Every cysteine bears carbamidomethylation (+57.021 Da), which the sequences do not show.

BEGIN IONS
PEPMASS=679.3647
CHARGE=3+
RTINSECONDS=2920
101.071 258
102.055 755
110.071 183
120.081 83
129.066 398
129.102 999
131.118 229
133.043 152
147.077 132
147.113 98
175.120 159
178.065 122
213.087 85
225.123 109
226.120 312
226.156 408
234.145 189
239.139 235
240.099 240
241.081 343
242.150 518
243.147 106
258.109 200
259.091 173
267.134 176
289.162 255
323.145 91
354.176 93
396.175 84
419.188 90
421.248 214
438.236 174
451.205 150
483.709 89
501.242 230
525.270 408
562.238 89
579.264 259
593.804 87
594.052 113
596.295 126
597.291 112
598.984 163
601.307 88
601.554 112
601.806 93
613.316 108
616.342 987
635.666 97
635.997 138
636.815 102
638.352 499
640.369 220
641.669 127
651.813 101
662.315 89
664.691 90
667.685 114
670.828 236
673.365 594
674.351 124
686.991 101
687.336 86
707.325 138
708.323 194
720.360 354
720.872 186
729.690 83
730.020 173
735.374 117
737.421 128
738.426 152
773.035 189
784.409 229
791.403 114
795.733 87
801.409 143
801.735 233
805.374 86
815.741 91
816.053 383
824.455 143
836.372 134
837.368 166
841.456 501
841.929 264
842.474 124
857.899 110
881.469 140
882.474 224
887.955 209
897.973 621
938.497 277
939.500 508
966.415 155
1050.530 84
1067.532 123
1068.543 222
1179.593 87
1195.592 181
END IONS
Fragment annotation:
y1	175.120
y6	616.342
y8 2+	421.248
y12 2+	613.316
y13 2+	670.828
y14 2+	720.360
y15 2+	784.409
y17 2+	897.973
y17 3+	598.984
y18 3+	641.669
b2	242.150
b11	1195.592
y13-NH3 2+	662.315
b2-NH3	225.123
parent-H2O 3+	673.365
immonium Q	101.071
immonium E	102.055
Matches:
1. LQLNKVDEN[-17.0265]GTPKPSSLGR (0.35)

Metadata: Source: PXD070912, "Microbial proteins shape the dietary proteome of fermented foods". Recorded for this sample: material: tempeh; extract: SDS lysate, S-Trap tryptic peptides. Proteins were subjected to digestion with trypsin. The spectra come from Orbitrap Exploris 480, and fragmentation was by HCD.